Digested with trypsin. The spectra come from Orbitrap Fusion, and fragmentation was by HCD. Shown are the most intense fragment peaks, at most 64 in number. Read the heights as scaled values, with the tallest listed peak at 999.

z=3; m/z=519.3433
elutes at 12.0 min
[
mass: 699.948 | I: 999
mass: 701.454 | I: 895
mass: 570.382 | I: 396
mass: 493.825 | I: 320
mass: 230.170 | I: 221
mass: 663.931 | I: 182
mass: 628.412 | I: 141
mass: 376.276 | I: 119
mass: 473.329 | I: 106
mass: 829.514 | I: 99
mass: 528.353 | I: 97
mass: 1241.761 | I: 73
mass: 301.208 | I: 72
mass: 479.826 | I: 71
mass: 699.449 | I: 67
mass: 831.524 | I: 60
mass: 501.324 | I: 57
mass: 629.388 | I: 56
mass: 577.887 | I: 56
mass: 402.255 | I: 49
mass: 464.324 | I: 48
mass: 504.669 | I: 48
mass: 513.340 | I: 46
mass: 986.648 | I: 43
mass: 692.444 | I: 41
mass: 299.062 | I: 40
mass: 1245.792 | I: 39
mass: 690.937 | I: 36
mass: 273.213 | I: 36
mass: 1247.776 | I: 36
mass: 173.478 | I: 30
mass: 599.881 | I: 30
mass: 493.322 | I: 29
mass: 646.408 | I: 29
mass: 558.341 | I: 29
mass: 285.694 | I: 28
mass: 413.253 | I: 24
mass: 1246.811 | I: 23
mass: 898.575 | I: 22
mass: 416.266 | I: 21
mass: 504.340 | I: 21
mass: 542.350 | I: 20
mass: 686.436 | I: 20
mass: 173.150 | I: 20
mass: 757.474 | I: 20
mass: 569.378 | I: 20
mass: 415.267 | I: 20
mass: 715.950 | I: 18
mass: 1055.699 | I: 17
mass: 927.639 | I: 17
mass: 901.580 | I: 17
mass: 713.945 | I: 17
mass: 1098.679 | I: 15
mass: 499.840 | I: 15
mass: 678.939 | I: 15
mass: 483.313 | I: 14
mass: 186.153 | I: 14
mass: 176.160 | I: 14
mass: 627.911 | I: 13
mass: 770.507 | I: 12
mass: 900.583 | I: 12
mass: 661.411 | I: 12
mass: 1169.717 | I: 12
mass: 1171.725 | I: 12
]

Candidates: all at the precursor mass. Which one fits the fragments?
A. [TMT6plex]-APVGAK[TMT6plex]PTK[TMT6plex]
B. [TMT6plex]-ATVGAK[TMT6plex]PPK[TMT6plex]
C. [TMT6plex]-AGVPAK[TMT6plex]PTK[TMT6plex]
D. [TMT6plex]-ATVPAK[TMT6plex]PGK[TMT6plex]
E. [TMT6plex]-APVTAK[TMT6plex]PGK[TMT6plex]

B: [TMT6plex]-ATVGAK[TMT6plex]PPK[TMT6plex].

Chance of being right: 0.99
Ions assigned:
y3+	570.382
b6++	493.825
cleaved tag	230.170
y8++	628.412
y1+	376.276
y2+	473.329
y6++	528.353
b1+	301.208
b3+	501.324
b5+	629.388
y7++	577.887
b2+	402.255
y4++	464.324
prec-H2O+++	513.340
b6+	986.648
a1+	273.213
b4+	558.341
y3++	285.694
b7++	542.350
y7-NH3++	569.378
y6+	1055.699
y4+	927.639
y5++	499.840
b3-H2O+	483.313